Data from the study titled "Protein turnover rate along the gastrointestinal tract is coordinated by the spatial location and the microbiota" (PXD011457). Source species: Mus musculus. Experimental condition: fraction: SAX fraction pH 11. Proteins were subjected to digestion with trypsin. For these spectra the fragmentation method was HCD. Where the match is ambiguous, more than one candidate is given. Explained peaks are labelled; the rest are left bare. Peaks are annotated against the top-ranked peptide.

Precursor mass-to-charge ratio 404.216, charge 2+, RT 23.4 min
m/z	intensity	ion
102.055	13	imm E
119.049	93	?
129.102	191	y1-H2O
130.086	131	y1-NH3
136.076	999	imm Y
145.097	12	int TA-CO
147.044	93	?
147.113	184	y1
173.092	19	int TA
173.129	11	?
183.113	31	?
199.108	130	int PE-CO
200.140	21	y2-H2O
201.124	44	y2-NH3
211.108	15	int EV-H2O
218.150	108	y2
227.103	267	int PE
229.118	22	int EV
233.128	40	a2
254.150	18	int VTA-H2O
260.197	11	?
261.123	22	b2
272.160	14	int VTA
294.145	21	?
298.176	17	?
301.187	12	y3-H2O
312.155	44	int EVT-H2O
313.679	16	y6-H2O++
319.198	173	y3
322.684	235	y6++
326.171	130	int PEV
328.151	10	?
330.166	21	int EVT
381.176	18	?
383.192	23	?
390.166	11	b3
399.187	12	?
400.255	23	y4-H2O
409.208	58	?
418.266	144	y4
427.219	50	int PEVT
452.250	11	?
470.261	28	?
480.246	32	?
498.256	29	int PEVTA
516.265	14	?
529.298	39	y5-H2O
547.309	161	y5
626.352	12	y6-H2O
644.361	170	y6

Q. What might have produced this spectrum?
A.
#1 YPEVTAK: high